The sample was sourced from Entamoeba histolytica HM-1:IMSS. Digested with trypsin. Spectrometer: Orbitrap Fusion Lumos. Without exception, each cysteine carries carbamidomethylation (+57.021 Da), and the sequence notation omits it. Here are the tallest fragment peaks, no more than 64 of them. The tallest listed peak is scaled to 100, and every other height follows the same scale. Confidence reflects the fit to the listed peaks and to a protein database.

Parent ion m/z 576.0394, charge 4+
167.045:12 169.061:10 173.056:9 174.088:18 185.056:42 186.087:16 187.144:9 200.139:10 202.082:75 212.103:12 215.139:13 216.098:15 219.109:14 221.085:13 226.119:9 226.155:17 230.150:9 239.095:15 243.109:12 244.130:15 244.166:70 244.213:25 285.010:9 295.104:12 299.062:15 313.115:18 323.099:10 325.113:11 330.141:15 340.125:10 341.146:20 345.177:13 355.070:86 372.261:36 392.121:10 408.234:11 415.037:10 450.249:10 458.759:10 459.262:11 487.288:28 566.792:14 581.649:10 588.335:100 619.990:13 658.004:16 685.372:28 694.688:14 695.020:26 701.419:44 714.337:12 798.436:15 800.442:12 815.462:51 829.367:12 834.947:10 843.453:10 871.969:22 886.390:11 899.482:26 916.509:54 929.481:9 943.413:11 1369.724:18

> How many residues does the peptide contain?
Residues: 22.

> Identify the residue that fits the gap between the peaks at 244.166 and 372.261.
Gap of 128.095 observed, consistent with residue mass 128.095 for lysine (K).

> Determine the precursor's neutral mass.
2300.128 Da = 4 × (m/z − 1.00728).

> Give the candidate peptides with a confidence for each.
{"SNQGGN(deam)GSTKPNELTNLTDKPK": "98%"}

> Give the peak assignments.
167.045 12 none
169.061 10 none
173.056 9 internal GN(deam)
174.088 18 a2+
185.056 42 b2-NH3+
186.087 16 internal QG
187.144 9 internal LT-CO
200.139 10 none
202.082 75 b2+
212.103 12 internal PN
215.139 13 internal LT
216.098 15 internal TN
219.109 14 none
221.085 13 none
226.119 9 none
226.155 17 y2-H2O+
230.150 9 internal TK
239.095 15 none
243.109 12 internal NQ
244.130 15 internal DK
244.166 70 y2+
244.213 25 none
285.010 9 none
295.104 12 none
299.062 15 none
313.115 18 b3-NH3+
323.099 10 none
325.113 11 none
330.141 15 b3+
340.125 10 none
341.146 20 internal PNE
345.177 13 internal TDK
355.070 86 none
372.261 36 y3+
392.121 10 none
408.234 11 y7++
415.037 10 none
450.249 10 y8-NH3++
458.759 10 y8++
459.262 11 y8++ isotope
487.288 28 y4+
566.792 14 none
581.649 10 y16+++
588.335 100 y5+
619.990 13 y17+++
658.004 16 y19+++
685.372 28 y12++
694.688 14 none
695.020 26 none
701.419 44 y6+
714.337 12 none
798.436 15 y7-NH3+
800.442 12 none
815.462 51 y7+
829.367 12 none
834.947 10 y15-NH3++
843.453 10 y15++
871.969 22 y16++
886.390 11 none
899.482 26 y8-NH3+
916.509 54 y8+
929.481 9 y17++
943.413 11 none
1369.724 18 y12+

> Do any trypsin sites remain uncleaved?
None present.

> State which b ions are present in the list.
b2 and b3.

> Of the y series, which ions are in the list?
y2, y3, y4, y5, y6, y7, y8, y12, y15, y16, y17 and y19.

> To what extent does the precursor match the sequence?
Error +1.8 ppm vs. calculated m/z 576.0384.